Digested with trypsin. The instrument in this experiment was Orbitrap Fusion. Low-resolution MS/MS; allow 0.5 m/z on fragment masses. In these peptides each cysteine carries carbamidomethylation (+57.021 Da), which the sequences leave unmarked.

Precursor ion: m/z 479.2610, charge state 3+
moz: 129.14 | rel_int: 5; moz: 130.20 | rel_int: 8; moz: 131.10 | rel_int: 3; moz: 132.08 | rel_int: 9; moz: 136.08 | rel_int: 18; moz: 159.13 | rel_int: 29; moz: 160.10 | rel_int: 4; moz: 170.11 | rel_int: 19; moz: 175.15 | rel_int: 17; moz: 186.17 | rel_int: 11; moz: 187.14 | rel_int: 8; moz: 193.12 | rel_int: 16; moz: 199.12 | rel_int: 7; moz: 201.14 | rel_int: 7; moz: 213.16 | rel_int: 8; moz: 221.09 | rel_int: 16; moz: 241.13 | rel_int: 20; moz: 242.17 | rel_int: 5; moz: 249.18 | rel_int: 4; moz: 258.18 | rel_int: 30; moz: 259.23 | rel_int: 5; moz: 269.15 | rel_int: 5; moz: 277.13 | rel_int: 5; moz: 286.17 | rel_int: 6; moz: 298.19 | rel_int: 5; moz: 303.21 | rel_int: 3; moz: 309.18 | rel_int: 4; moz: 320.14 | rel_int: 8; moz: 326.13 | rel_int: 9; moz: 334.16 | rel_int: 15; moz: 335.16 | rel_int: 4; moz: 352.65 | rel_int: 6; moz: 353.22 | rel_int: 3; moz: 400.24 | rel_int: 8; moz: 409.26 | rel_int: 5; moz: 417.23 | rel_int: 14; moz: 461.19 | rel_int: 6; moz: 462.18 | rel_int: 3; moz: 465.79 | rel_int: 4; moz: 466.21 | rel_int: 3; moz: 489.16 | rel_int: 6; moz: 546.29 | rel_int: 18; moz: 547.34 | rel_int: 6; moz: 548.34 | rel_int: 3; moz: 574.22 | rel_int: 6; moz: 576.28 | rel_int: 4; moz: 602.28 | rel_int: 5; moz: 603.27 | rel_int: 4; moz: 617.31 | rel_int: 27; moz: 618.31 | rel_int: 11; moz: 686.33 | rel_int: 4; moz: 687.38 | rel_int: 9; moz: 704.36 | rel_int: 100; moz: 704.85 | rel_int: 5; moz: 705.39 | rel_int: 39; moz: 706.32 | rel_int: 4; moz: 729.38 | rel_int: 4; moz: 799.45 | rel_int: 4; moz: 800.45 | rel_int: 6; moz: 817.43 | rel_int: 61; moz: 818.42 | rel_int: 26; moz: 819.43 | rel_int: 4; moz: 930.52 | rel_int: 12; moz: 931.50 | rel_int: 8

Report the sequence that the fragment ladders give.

The precursor is at m/z 479.2610, its charge is 3+, and its neutral mass is 1434.761 Da.

y ladder, starting at 19.018 for water plus a proton, read from the C-terminus:
y1 175.15: +156.13 = R
y2 303.21: +128.06 = K/Q
y3 417.23: +114.02 = N
y4 546.29: +129.06 = E
y5 617.31: +71.02 = A
y6 704.36: +87.05 = S
y7 817.43: +113.07 = L/I
y8 930.52: +113.09 = L/I
What remains between the final y ion and the whole peptide (MH+)? 505.25 = a gap that this step does not resolve

Result: {505.25}LLSAEN(K/Q)R, incomplete where a mass is shown. Leu and Ile weigh the same, so both are written L.

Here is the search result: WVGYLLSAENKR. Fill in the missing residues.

- WVGY: calculated 505.233, observed 505.25
The peptide's calculated mass is 1434.762 Da.

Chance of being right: 0.99
Peak annotations:
175.15	y1 +R
303.21	y2 +K
417.23	y3 +N
546.29	y4 +E
617.31	y5 +A
309.18	y5²⁺
704.36	y6 +S
352.65	y6²⁺
817.43	y7 +L
409.26	y7²⁺
930.52	y8 +L
465.79	y8²⁺
686.33	y6-H2O
687.38	y6-NH3
799.45	y7-H2O
800.45	y7-NH3
258.18	a2
136.08	imm(Y)
159.13	imm(W)
618.31	y5 iso1
818.42	y7 iso1
931.50	y8 iso1